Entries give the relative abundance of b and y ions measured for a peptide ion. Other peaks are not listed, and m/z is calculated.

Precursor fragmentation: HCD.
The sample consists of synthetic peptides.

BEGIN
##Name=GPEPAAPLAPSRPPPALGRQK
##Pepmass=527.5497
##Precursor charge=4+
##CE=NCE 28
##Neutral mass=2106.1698
MZ	I(rel)	Annotation
147.1128	0.01	y1
155.0815	0.39	b2
284.1241	0.34	b3
301.1927	0.01	y5^2+
381.1768	0.01	b4
435.2580	0.07	y12^3+
452.2140	0.02	b5
458.9370	0.02	y13^3+
482.2903	0.02	y9^2+
488.2939	0.04	y4
496.6317	0.01	y14^3+
523.2511	0.09	b6
528.9826	0.53	y15^3+
552.6616	0.16	y16^3+
560.3409	0.01	y10^2+
572.8091	0.01	b12^2+
576.3407	0.01	y17^3+
601.3780	0.03	y5
603.8569	0.02	y11^2+
608.6916	0.92	y18^3+
620.3038	0.02	b7
651.7058	0.01	y19^3+
652.3833	0.74	y12^2+
672.4152	0.02	y6
687.9019	0.39	y13^2+
733.3879	0.05	b8
744.4439	0.16	y14^2+
753.9068	0.01	b16^2+
769.4679	0.01	y7
792.9703	1.00	y15^2+
804.4250	0.01	b9
828.4888	0.23	y16^2+
864.0074	0.13	y17^2+
963.5734	0.02	y9
END

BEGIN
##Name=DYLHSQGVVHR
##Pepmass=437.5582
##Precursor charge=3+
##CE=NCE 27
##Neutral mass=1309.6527
MZ	I(rel)	Annotation
156.5926	0.07	y2^2+
175.1190	0.29	y1
206.1268	0.20	y3^2+
255.6610	0.04	y4^2+
279.0975	0.26	b2
284.1717	0.05	y5^2+
312.1779	0.44	y2
372.6692	0.02	b6^2+
391.7170	0.13	y7^2+
392.1816	0.02	b3
401.1799	0.09	b7^2+
411.2463	1.00	y3
450.7141	0.02	b8^2+
460.2465	0.75	y8^2+
510.3147	0.09	y4
516.7885	0.74	y9^2+
529.2405	0.07	b4
567.3362	0.29	y5
598.3202	0.09	y10^2+
616.2725	0.04	b5
695.3947	0.09	y6
744.3311	0.04	b6
782.4268	0.37	y7
801.3526	0.32	b7
900.4210	0.08	b8
END

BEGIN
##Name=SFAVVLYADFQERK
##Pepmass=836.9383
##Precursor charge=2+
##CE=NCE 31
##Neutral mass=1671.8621
MZ	I(rel)	Annotation
147.1128	0.02	y1
235.1077	0.36	b2
303.2139	0.09	y2
306.1448	1.00	b3
405.2133	0.65	b4
432.2565	0.03	y3
504.2816	0.27	b5
528.7591	0.05	y8^2+
560.3151	0.04	y4
585.3011	0.10	y9^2+
617.3657	0.08	b6
634.8353	0.13	y10^2+
684.3695	0.11	y11^2+
707.3835	0.29	y5
719.8881	0.11	y12^2+
780.4291	0.02	b7
793.4223	0.02	y13^2+
822.4105	0.22	y6
851.4662	0.01	b8
893.4476	0.47	y7
966.4931	0.01	b9
1056.5109	0.87	y8
1169.5950	0.88	y9
1268.6633	0.63	y10
1367.7318	0.10	y11
1438.7689	0.07	y12
1526.7638	0.01	b13
END

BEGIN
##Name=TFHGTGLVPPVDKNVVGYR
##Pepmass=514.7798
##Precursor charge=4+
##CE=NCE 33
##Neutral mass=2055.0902
MZ	I(rel)	Annotation
175.1190	0.08	y1
249.1234	0.02	b2
382.8804	0.03	y10^3+
386.1823	0.06	b3
395.2037	0.20	y3
415.2313	0.41	y11^3+
418.2429	0.02	y7^2+
443.2037	0.02	b4
475.7563	0.03	y8^2+
494.2722	0.21	y4
525.2905	0.05	y9^2+
573.8170	0.55	y10^2+
593.3406	0.07	y5
601.2729	0.11	b6
622.3433	1.00	y11^2+
707.3835	0.12	y6
714.3569	0.51	b7
813.4254	0.20	b8
835.4785	0.07	y7
950.5054	0.13	y8
1049.5739	0.04	y9
1146.6266	0.07	y10
END

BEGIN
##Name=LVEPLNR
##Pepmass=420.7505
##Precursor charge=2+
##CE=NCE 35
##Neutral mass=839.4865
MZ	I(rel)	Annotation
175.1190	0.34	y1
213.1598	0.36	b2
250.1530	0.09	y4^2+
289.1619	0.14	y2
342.2024	0.02	b3
402.2459	0.08	y3
499.2987	1.00	y4
628.3413	0.70	y5
727.4097	0.22	y6
END

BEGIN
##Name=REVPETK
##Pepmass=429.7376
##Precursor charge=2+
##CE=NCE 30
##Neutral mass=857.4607
MZ	I(rel)	Annotation
147.1128	0.34	y1
241.6397	0.03	b4^2+
248.1605	0.71	y2
286.1510	0.03	b2
385.2194	0.32	b3
474.2558	0.05	y4
611.3148	1.00	b5
712.3624	0.22	b6
END

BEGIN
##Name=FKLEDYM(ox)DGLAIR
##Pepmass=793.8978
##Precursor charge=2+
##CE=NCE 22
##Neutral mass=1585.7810
MZ	I(rel)	Annotation
175.1190	0.23	y1
276.1707	0.91	b2
288.2030	0.09	y2
359.2401	0.20	y3
389.2547	0.32	b3
518.2973	0.23	b4
529.3456	0.55	y5
633.3243	0.54	b5
644.3726	0.12	y6
656.3161	0.12	y11^2+
720.3636	0.33	y12^2+
791.4080	0.17	y7
796.3876	0.10	b6
943.4230	0.04	b7
954.4713	0.62	y8
1058.4500	0.28	b8
1069.4983	0.49	y9
1198.5409	0.62	y10
1228.5554	0.08	b10
1311.6249	1.00	y11
1412.6766	0.08	b12
END

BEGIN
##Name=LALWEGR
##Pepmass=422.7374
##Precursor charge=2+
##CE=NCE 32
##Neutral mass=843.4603
MZ	I(rel)	Annotation
175.1190	0.26	y1
185.1284	0.51	b2
232.1404	0.36	y2
274.1348	0.02	y4^2+
298.2125	0.03	b3
330.6768	0.04	y5^2+
361.1830	0.45	y3
484.2918	0.01	b4
547.2623	1.00	y4
660.3464	0.98	y5
731.3835	0.56	y6
END

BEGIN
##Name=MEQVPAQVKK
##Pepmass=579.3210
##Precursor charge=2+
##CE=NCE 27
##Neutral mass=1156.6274
MZ	I(rel)	Annotation
147.1128	0.04	y1
261.0904	0.18	b2
275.2078	0.04	y2
389.1489	0.46	b3
449.2794	0.15	y8^2+
488.2173	0.23	b4
513.8007	0.06	y9^2+
670.4246	1.00	y6
769.4930	0.17	y7
897.5516	0.22	y8
END

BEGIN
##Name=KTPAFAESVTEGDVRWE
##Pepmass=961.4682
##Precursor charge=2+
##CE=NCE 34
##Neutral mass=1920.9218
MZ	I(rel)	Annotation
148.0604	0.07	y1
230.1499	0.11	b2
334.1397	0.07	y2
490.2408	0.10	y3
589.3093	1.00	y4
704.3362	0.04	y5
761.3577	0.23	y6
846.8969	0.08	y15^2+
890.4003	0.09	y7
897.4207	0.04	y16^2+
991.4479	0.36	y8
1090.5164	0.13	y9
1177.5483	0.33	y10
1306.5909	0.18	y11
1377.6281	0.18	y12
1524.6965	0.03	y13
END

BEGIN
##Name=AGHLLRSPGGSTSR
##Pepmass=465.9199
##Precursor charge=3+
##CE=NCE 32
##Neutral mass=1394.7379
MZ	I(rel)	Annotation
129.0659	0.05	b2
175.1190	0.09	y1
266.1248	0.25	b3
331.1668	0.03	y7^2+
368.2166	0.03	b7^2+
379.2088	0.05	b4
452.7334	0.07	y9^2+
507.2521	0.03	y5
509.2754	0.58	y10^2+
564.2736	0.09	y6
565.8174	1.00	y11^2+
634.3469	0.08	y12^2+
661.3264	0.08	y7
662.8577	0.07	y13^2+
748.3584	0.06	y8
END

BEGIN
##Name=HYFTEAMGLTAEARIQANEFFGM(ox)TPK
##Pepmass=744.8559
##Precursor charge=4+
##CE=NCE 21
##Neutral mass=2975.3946
MZ	I(rel)	Annotation
147.1128	0.04	y1
244.1656	0.05	y2
348.6729	0.11	y6^2+
375.1663	0.04	b6^2+
422.2071	0.15	y7^2+
440.6866	0.09	b7^2+
469.1973	0.47	b8^2+
525.7393	0.33	b9^2+
543.7499	0.06	y9^2+
549.2701	0.32	y5
576.2631	0.53	b10^2+
579.2684	0.11	y10^2+
643.2977	0.20	y11^2+
676.3030	0.08	b12^2+
680.6788	0.07	y18^3+
696.3385	0.59	y6
712.0056	0.35	b19^3+
743.3661	0.15	y20^3+
749.3253	0.36	b6
777.8903	0.07	y13^2+
813.4089	0.28	y14^2+
843.4069	0.30	y7
846.4141	0.12	b15^2+
877.9302	0.61	y15^2+
880.3658	0.22	b7
910.4434	0.28	b16^2+
913.4487	0.81	y16^2+
937.3873	0.66	b8
945.9620	0.17	b17^2+
963.9725	1.00	y17^2+
1002.9835	0.08	b18^2+
1020.5146	0.09	y18^2+
1049.0253	0.23	y19^2+
1050.4713	0.21	b9
1067.5048	0.21	b19^2+
END

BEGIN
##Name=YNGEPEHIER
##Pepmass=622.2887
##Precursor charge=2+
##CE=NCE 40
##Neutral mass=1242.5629
MZ	I(rel)	Annotation
175.1190	0.22	y1
278.1135	0.22	b2
304.1616	0.10	y2
335.1350	0.18	b3
342.1772	0.01	y5^2+
390.7036	0.18	y6^2+
417.2456	0.11	y3
464.1776	0.01	b4
554.3045	0.33	y4
683.3471	0.11	y5
780.3999	1.00	y6
909.4424	0.03	y7
966.4639	0.25	y8
1080.5068	0.10	y9
END